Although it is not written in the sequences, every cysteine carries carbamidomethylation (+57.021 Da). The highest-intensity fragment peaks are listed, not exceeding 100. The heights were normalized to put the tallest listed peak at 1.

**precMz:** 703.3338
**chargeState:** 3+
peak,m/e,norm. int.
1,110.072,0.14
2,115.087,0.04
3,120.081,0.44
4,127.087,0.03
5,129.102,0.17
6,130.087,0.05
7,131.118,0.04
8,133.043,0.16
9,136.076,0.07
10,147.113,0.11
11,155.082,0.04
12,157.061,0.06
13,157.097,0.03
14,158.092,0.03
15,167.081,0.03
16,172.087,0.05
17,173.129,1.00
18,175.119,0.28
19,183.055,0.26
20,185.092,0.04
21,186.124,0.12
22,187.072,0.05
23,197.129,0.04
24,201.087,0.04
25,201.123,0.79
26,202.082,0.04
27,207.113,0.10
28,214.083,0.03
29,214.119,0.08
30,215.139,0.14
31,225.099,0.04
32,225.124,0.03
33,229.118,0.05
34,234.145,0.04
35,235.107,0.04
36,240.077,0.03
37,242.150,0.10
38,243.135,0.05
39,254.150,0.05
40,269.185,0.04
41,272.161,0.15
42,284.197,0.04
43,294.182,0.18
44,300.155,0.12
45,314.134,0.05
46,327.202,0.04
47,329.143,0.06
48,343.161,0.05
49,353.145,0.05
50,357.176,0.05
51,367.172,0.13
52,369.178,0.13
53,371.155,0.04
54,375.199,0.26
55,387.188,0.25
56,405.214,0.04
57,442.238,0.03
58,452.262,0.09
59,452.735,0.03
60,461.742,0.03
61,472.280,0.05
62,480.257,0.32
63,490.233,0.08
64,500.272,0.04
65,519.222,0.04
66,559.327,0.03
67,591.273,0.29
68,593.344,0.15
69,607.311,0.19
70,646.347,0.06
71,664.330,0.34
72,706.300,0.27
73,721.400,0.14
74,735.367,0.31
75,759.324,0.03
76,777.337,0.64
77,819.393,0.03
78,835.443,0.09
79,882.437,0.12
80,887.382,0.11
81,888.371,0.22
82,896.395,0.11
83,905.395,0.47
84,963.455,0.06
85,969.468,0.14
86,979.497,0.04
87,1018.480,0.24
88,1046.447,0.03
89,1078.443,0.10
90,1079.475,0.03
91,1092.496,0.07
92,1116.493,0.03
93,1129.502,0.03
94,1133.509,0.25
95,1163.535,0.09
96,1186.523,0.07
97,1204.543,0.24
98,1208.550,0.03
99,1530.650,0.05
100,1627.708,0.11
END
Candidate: AASHIIQNSGCSFAGPSEFK
Confidence: confident, 99%
Mass error: +0.1 ppm; Backbone bonds with an ion: 14 of 19; Peptide ends: one end was not made by the enzyme; Order taken from the database: A1-H4, P16-E18
Fragment annotation: 110.072: H immonium; 115.087: a2; 120.081: F immonium; 129.102: y1-H2O; 130.087: y1-NH3; 133.043: C(cam) immonium; 147.113: y1; 294.182: y2; 314.134: internal-PSE; 367.172: b4; 371.155: internal-GPSE; 405.214: y3-H2O; 452.262: a5; 452.735: b9-H2O(2+); 461.742: b9(2+); 480.257: b5; 593.344: b6; 607.311: y5; 664.330: y6; 721.400: b7; 735.367: y7; 835.443: b8; 882.437: y8; 969.468: y9; 979.497: b10; 1129.502: y10; 1186.523: y11; 1208.550: b12-H2O

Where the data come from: The study covers Spodoptera frugiperda and Trichoplusia ni. Sample details: strain: Sf21; material: cells; extract: tryptic peptides, high pH reversed-phase prefractionated; method: MaxQuant Andromeda peak list, HCD FTMS. Proteins were digested with trypsin. Fragments with a clear isotope pattern were recalculated as singly charged ions.